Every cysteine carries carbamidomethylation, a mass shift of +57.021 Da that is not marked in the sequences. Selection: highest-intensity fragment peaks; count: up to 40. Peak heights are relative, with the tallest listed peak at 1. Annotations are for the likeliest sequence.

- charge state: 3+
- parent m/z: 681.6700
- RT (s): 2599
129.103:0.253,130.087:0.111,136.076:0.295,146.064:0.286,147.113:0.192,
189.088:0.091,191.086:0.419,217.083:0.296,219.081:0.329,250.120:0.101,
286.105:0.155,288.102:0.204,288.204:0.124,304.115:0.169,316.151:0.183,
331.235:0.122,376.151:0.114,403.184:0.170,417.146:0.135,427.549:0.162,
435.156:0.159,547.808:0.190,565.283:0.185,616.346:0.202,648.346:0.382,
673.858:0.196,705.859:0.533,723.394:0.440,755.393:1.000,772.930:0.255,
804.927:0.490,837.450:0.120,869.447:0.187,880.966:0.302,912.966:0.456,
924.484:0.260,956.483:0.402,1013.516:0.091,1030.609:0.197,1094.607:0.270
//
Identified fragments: 129.103 -> y1-H2O, 130.087 -> y1-NH3, 136.076 -> imm Y, 147.113 -> y1, 189.088 -> int. SE-CO, 191.086 -> a2, 217.083 -> int. SE, 219.081 -> b2, 286.105 -> int. SSE-H2O, 288.102 -> b3-H2O, 304.115 -> int. SSE, 316.151 -> int. SEV, 331.235 -> y3, 403.184 -> int. SSEV, 417.146 -> b4-H2O, 435.156 -> b4, 547.808 -> y9^2+, 616.346 -> y11-CH4SO^2+, 648.346 -> y11^2+, 673.858 -> y12-CH4SO^2+, 705.859 -> y12^2+, 723.394 -> y13-CH4SO^2+, 755.393 -> y13^2+, 772.930 -> y14-CH4SO^2+, 804.927 -> y14^2+, 837.450 -> y15-CH4SO^2+, 869.447 -> y15^2+, 880.966 -> y16-CH4SO^2+, 912.966 -> y16^2+, 924.484 -> y17-CH4SO^2+, 956.483 -> y17^2+, 1030.609 -> y9-CH4SO, 1094.607 -> y9
Potential peptides:
  MSSEVVDSNPYSRLM[Oxidation]ALK - very strong, 99%
Molecular formula: C86H143N23O30S2 | Precursor mass error: +3.4 ppm | Source protein: Ubiquitin-like modifier-activating enzyme 5 (UBA5, Q9GZZ9) | Location: 43-60 | Organism: Homo sapiens | Measured neutral mass: 2041.988 Da | Residues whose order the peaks leave open: S8-N9, P10-M15, A16-L17

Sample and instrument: Sample source (organism): Homo sapiens. The peptides result from digestion with trypsin. The spectra were recorded with HCD fragmentation.